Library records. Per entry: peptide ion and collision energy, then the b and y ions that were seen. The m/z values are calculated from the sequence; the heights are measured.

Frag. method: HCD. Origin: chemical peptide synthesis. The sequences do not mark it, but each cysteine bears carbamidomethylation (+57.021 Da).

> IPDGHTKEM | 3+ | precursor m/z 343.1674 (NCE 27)
150.058; 225 y1
211.144; 20 b2
279.101; 45 y2
323.155; 72 y5++
351.666; 158 y6++
409.179; 255 y7++
457.705; 999 y8++
508.244; 158 y4
645.302; 79 y5
702.324; 241 y6
817.351; 432 y7

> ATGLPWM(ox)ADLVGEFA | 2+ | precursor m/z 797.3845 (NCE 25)
173.092; 15 b2
230.114; 31 b3
237.123; 999 y2
343.198; 182 b4
366.166; 22 y3
423.187; 102 y4
440.250; 17 b5
522.256; 62 y5
626.330; 28 b6
635.340; 18 y6
750.367; 10 y7
773.365; 52 b7
821.404; 12 y8
844.402; 44 b8
959.429; 50 b9
968.439; 9 y9
1072.513; 164 b10
1171.582; 247 b11
1228.603; 97 b12
1251.571; 108 y11
1357.646; 446 b13

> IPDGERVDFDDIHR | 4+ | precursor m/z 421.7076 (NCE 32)
156.593; 98 y2++
175.119; 313 y1
211.144; 20 b2
213.135; 187 y3++
270.648; 44 y4++
312.178; 407 y2
328.162; 30 y5++
401.696; 33 y6++
425.262; 322 y3
441.719; 8 b8++
453.553; 44 y11+++
459.209; 19 y7++
491.895; 64 y12+++
524.246; 190 y13+++
540.289; 247 y4
586.794; 51 y9++
651.315; 34 y10++
655.316; 153 y5
679.826; 771 y11++
737.339; 999 y12++
802.384; 153 y6
917.411; 75 y7
1016.480; 35 y8
1259.554; 15 b11